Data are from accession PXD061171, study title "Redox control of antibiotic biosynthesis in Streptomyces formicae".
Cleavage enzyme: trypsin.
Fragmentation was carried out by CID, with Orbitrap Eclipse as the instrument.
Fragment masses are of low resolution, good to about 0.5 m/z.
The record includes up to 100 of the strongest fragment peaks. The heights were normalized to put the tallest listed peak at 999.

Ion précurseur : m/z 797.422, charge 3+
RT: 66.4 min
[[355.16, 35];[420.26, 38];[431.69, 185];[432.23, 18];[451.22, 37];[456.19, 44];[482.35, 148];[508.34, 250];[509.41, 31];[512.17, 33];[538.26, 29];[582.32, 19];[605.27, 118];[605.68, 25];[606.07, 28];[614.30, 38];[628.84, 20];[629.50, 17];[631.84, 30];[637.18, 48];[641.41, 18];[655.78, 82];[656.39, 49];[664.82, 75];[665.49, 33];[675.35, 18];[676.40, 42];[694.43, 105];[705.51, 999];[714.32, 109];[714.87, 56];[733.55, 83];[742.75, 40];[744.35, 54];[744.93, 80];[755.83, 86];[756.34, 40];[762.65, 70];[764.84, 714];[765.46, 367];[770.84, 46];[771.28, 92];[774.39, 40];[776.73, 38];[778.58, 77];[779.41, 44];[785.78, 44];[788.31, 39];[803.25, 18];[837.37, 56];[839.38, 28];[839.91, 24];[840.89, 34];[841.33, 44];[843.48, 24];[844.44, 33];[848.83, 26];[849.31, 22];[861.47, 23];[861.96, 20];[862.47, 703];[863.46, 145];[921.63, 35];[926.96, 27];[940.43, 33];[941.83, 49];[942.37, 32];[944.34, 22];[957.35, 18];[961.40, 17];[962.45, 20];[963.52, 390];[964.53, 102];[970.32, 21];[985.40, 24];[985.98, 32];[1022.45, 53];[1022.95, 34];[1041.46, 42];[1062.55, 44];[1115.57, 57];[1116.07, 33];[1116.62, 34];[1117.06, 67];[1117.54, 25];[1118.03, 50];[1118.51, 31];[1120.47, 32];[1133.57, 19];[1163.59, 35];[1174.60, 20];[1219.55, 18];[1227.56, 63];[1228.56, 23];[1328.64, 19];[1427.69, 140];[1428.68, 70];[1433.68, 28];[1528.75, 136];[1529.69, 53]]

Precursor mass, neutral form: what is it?
With 1.00728 as the proton mass, (m/z − 1.00728) × 3 = 2389.244 Da.

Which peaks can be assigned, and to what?
451.22,y_1 +K[TMTpro]
508.34,y_2 +G
694.43,y_4 +GE
765.46,y_5 +A
862.47,y_6 +P
431.69,y_6(2+)
963.52,y_7 +T
482.35,y_7(2+)
1062.55,y_8 +V
1163.59,y_9 +T
839.38,b_5
940.43,b_6 +T
1041.46,b_7 +T
1227.56,b_8 +W
614.30,b_8(2+)
1328.64,b_9 +T
664.82,b_9(2+)
1427.69,b_10 +V
714.32,b_10(2+)
1528.75,b_11 +T
764.84,b_11(2+)
676.40,y_4-18
844.44,y_6-18
605.27,b_8-18(2+)
655.78,b_9-18(2+)
705.51,b_10-18(2+)
755.83,b_11-18(2+)
509.41,y_2 iso1
863.46,y_6 iso1
964.53,y_7 iso1
1228.56,b_8 iso1
1428.68,b_10 iso1
1529.69,b_11 iso1

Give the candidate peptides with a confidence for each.
[TMTpro]-NSSM[Oxidation]VTTWTVTPAGEGK[TMTpro]
Probability correct: 0.99
Close rivals: none close

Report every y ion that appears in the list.
y1, y2, y4, y5, y6, y7, y8 and y9.

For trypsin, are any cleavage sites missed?
There are none.

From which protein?
KanY protein (KY5_6795, A0A291QK33), residues 86 to 102.